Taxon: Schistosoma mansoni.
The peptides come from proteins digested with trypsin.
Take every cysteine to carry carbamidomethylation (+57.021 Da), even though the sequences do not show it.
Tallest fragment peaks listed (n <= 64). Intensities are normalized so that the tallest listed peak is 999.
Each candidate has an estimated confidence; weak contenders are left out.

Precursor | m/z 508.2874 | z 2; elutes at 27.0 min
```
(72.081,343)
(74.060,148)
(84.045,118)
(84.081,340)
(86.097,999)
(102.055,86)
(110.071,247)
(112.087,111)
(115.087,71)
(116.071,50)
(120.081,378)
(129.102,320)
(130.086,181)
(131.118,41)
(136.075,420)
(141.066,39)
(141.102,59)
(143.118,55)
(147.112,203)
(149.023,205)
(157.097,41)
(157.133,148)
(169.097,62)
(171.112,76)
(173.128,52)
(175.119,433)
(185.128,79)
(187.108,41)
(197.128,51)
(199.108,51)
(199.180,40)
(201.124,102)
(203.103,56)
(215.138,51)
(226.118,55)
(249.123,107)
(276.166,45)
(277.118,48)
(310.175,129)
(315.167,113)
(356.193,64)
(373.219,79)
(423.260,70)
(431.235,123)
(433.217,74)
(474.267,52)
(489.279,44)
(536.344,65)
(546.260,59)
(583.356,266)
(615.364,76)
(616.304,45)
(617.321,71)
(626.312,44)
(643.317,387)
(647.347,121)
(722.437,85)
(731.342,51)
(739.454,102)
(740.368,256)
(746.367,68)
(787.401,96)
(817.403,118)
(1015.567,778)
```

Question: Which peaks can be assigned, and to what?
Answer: y1 (175.119); y2 (276.166); y3 (373.219); y5 (583.356); y6 (739.454); b2 (277.118); b3 (433.217); y3-NH3 (356.193); a2 (249.123); prec (1015.567); Imm-T (74.060); Imm-E-H2O (84.045); Imm-L/I (86.097); Imm-E (102.055); Imm-R-NH3 (112.087); Imm-F (120.081)

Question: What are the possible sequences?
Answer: FERPLPTR, probability 0.95

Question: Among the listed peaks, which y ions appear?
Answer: y1, y2, y3, y5 and y6.

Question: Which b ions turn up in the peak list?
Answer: b2 and b3.

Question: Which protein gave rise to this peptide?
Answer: Glycerol-3-phosphate dehydrogenase (A0A3Q0KKE9), residues 55 to 62 (other genes whose proteins hold it: 1).

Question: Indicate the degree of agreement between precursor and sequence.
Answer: Expected m/z 508.2878; deviation -0.8 ppm.